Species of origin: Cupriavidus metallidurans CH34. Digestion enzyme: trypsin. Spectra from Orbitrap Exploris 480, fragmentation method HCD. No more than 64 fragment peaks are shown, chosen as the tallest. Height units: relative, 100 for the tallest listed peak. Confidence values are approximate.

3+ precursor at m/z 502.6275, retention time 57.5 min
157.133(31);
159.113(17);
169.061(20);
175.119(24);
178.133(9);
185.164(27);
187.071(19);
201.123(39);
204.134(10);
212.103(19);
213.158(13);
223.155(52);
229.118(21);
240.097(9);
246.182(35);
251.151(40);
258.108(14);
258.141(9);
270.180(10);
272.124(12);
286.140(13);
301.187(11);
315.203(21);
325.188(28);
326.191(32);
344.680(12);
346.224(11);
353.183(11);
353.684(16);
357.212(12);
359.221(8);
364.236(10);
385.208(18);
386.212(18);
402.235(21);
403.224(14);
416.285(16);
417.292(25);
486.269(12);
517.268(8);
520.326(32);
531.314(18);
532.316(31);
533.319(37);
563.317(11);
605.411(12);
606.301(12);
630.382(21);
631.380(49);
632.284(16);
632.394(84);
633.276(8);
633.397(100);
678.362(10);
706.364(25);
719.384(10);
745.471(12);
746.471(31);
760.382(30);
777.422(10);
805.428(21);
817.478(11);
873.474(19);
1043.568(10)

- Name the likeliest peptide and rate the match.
  HILVGIIKDDSPAK (99%)

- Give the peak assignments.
  201.123 y2-NH3; 223.155 a2; 251.151 b2; 270.180 internal LVG; 315.203 y3; 346.224 b3-H2O; 357.212 internal IKD; 364.236 b3; 385.208 y4-NH3; 402.235 y4; 517.268 y5; 520.326 b5; 563.317 y11-NH3 2+; 605.411 a6; 632.284 y6; 633.397 b6; 760.382 y7; 873.474 y8; 1043.568 y10

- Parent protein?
  Thiol:disulfide interchange protein (dsbG, Q1LKQ3), residues 158 to 171.

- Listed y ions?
  y3, y4, y5, y6, y7, y8 and y10.